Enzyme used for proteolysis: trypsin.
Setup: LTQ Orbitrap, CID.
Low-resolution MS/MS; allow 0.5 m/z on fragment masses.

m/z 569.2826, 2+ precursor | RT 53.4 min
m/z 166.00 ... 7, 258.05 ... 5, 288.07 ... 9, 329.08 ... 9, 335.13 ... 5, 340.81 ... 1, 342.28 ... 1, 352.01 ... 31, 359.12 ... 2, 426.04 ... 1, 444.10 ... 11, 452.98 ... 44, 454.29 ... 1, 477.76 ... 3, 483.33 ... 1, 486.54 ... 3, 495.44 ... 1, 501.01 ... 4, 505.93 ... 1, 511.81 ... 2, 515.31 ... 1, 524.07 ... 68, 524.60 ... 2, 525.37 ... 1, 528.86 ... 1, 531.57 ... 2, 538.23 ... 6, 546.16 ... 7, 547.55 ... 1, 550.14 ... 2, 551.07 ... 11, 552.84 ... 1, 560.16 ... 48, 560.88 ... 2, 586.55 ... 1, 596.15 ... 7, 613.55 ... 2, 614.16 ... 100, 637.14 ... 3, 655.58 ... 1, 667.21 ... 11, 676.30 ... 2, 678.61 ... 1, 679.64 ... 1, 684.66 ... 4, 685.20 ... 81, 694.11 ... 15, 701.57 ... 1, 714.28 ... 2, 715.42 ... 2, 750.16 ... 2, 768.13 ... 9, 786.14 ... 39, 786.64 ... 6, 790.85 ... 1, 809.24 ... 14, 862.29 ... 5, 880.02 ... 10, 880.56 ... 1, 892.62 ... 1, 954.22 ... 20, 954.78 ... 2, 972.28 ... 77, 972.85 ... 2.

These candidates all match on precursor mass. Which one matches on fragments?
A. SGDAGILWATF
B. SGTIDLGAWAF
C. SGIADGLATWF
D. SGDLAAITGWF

Candidate C. Match counts for b and y ions: 7 for A, 6 for B, 16 for C and 7 for D.

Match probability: 0.99
Matched peaks: y1 166.00, y2 352.01, y3 452.98, y4 524.07, y5 637.14, y6 694.11, y7 809.24, b3 258.05, b4 329.08, b5 444.10, b6 501.01, b7 614.16, b8 685.20, b9 786.14, b10 972.28, y8-H2O 862.29, b7-H2O 596.15, b8-H2O 667.21, b9-H2O 768.13, b10-H2O 954.22, parent-H2O++ 560.16